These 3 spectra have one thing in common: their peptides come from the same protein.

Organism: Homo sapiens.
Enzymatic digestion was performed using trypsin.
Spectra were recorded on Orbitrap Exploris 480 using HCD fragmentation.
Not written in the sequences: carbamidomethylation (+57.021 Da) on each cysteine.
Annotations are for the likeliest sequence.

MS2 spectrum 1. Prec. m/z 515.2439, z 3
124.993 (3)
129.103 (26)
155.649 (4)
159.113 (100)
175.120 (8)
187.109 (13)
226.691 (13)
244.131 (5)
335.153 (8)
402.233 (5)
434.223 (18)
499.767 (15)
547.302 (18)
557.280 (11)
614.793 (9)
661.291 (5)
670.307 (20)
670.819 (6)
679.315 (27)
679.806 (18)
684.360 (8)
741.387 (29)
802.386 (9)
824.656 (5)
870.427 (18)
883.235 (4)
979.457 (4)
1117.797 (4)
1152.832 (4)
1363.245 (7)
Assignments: y1 +R 175.12; y2 +C 335.15; y3 +V 434.22; y4 +L 547.30; y5 +H 684.36; y6 +G 741.39; y7 +E 870.43; y8++ +K 499.77; y9++ +D 557.28; y10++ +D 614.79; y11++ +E 679.32; b2 +SV 187.11; y11-H2O++ 670.31; a2 159.11; int DK 244.13
Match: SVEDDKEGHLVCR
Conf.: very high, 99%
Runners-up: nothing close

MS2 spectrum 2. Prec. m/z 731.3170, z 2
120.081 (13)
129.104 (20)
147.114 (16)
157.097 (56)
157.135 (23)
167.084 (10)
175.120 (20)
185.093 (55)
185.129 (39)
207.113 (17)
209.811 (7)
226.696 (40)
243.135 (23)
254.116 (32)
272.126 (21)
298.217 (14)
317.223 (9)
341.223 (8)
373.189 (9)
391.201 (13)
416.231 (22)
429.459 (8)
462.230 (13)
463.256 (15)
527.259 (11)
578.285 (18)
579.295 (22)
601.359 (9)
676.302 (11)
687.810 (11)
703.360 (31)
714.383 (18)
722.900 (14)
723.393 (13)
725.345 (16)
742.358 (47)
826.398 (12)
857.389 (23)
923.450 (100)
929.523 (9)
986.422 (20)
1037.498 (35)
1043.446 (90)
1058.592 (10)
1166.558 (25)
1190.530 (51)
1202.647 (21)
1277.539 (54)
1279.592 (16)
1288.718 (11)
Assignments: y1 +R 175.12; y4 +GPS 416.23; y5 +Y 579.30; y6 +Y 742.36; y7 +D 857.39; y8 +E 986.42; y9 +G 1043.45; y10 +F 1190.53; y11 +S 1277.54; y12++ +P 687.81; b2 +SP 185.09; b3 +S 272.13; b2-H2O 167.08; b3-H2O 254.12; a2 157.10; imm F 120.08
Match: SPSFGEDYYGPSR
Conf.: very high, 99%
Runners-up: nothing close

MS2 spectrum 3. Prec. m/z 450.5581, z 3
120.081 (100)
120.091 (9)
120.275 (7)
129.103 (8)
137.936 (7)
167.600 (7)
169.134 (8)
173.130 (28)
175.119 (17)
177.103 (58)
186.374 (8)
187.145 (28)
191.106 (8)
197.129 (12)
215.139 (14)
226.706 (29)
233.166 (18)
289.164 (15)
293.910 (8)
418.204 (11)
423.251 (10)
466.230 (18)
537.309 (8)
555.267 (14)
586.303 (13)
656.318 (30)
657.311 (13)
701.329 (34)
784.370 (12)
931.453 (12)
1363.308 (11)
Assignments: y1 +R 175.12; y2 +N 289.16; y3 +E 418.20; y4 +H 555.27; y5 +T 656.32; y6 +Q 784.37; y7 +F 931.45; y7++ 466.23; a2 177.10; int TL-CO 187.15; int TL-H2O 197.13; int TL 215.14; imm F 120.08
Match: GFTLFQTHENR
Conf.: very high, 99%
Runners-up: nothing close

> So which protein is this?
Dual specificity protein kinase CLK3 (CLK3, P49761).

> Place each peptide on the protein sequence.
SPSFGEDYYGPSR (76-88), SVEDDKEGHLVCR (135-147), GFTLFQTHENR (370-380).

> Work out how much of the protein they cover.
Coverage by residue: 37 of 490 (8%).